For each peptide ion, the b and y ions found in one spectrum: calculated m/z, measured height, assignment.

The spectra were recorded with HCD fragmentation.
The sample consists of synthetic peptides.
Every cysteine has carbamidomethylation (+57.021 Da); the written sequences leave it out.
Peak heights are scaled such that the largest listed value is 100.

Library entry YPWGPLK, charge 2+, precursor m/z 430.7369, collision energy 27
* 147.113[11] (y1)
* 261.123[9] (b2)
* 300.679[1] (y5²⁺)
* 349.205[100] (y6²⁺)
* 357.250[6] (y3)
* 414.271[19] (y4)
* 447.203[2] (b3)
* 504.224[2] (b4)
* 600.350[38] (y5)
* 697.403[45] (y6)
* 714.361[5] (b6)

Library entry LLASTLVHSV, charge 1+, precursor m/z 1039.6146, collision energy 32
* 205.118[2] (y2)
* 227.175[11] (b2)
* 298.213[12] (b3)
* 342.177[100] (y3)
* 385.245[4] (b4)
* 441.246[24] (y4)
* 486.292[27] (b5)
* 554.330[11] (y5)
* 599.376[27] (b6)
* 655.377[6] (y6)
* 698.445[14] (b7)
* 742.409[7] (y7)
* 813.446[7] (y8)
* 835.504[36] (b8)
* 922.536[21] (b9)

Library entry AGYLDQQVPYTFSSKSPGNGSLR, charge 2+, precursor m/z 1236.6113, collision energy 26
* 175.119[1] (y1)
* 520.240[1] (b5)
* 648.299[2] (b6)
* 700.374[6] (y7)
* 776.357[3] (b7)
* 787.406[4] (y8)
* 875.426[7] (b8)
* 976.995[4] (y18²⁺)
* 1034.508[2] (y19²⁺)
* 1089.565[3] (y11)
* 1236.589[100] (b11)
* 1337.681[2] (y13)
* 1597.797[18] (y15)
* 1696.865[2] (y16)
* 1772.849[2] (b16)

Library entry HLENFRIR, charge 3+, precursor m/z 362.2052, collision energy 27
* 175.119[10] (y1)
* 251.150[10] (b2)
* 288.203[7] (y2)
* 296.190[1] (y4²⁺)
* 353.211[11] (y5²⁺)
* 380.193[2] (b3)
* 399.206[5] (b6²⁺)
* 417.733[32] (y6²⁺)
* 474.275[100] (y7²⁺)
* 494.236[3] (b4)
* 641.304[1] (b5)

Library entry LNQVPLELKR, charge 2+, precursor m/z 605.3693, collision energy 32
* 175.119[10] (y1)
* 228.134[16] (b2)
* 303.214[1] (y2)
* 356.193[35] (b3)
* 378.242[5] (y6²⁺)
* 416.298[3] (y3)
* 455.261[6] (b4)
* 491.806[1] (y8²⁺)
* 545.341[2] (y4)
* 548.827[2] (y9²⁺)
* 658.425[2] (y5)
* 755.477[100] (y6)
* 854.546[14] (y7)
* 982.604[8] (y8)

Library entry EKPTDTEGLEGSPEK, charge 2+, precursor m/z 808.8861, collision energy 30
* 147.113[11] (y1)
* 258.145[4] (b2)
* 355.198[7] (b3)
* 373.208[35] (y3)
* 460.240[3] (y4)
* 517.262[15] (y5)
* 571.272[2] (b5)
* 646.304[12] (y6)
* 671.312[14] (b13²⁺)
* 680.317[100] (y13²⁺)
* 744.365[10] (y14²⁺)
* 759.388[3] (y7)
* 801.362[4] (b7)
* 816.410[18] (y8)
* 945.452[9] (y9)
* 1046.500[15] (y10)
* 1100.511[3] (b10)
* 1161.527[13] (y11)
* 1244.564[4] (b12)
* 1262.575[12] (y12)
* 1341.617[3] (b13)
* 1359.627[66] (y13)

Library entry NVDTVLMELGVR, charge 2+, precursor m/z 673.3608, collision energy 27
* 175.119[5] (y1)
* 214.119[42] (b2)
* 274.187[3] (y2)
* 329.146[11] (b3)
* 331.209[11] (y3)
* 430.193[13] (b4)
* 444.293[11] (y4)
* 529.262[5] (b5)
* 573.336[19] (y5)
* 642.346[8] (b6)
* 704.376[42] (y6)
* 817.460[74] (y7)
* 902.429[3] (b8)
* 916.528[26] (y8)
* 1015.513[3] (b9)
* 1017.576[22] (y9)
* 1132.603[100] (y10)

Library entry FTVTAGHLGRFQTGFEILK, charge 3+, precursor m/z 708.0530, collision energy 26
* 147.113[15] (y1)
* 249.123[31] (b2)
* 260.197[8] (y2)
* 648.359[23] (y11²⁺)
* 708.873[46] (b13²⁺)
* 773.430[23] (y13²⁺)
* 801.941[62] (y14²⁺)
* 837.460[54] (y15²⁺)
* 875.439[31] (b16²⁺)
* 887.984[100] (y16²⁺)
* 931.981[31] (b17²⁺)
* 937.518[62] (y17²⁺)
* 988.042[15] (y18²⁺)
* 988.523[31] (b18²⁺)

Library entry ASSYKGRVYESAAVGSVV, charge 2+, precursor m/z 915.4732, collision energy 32
* 159.076[8] (b2)
* 217.155[16] (y2)
* 246.108[3] (b3)
* 409.172[3] (b4)
* 460.277[5] (y5)
* 506.764[3] (b9²⁺)
* 571.285[14] (b10²⁺)
* 614.801[13] (b11²⁺)
* 650.320[58] (b12²⁺)
* 685.839[100] (b13²⁺)
* 735.373[29] (b14²⁺)
* 750.389[7] (b7)
* 763.884[16] (b15²⁺)
* 807.400[15] (b16²⁺)
* 849.458[7] (b8)
* 1012.521[8] (b9)
* 1141.564[15] (b10)
* 1228.596[6] (b11)
* 1293.680[9] (y13)
* 1299.633[14] (b12)
* 1370.670[35] (b13)
* 1469.738[10] (b14)
* 1526.760[6] (b15)
* 1613.792[4] (b16)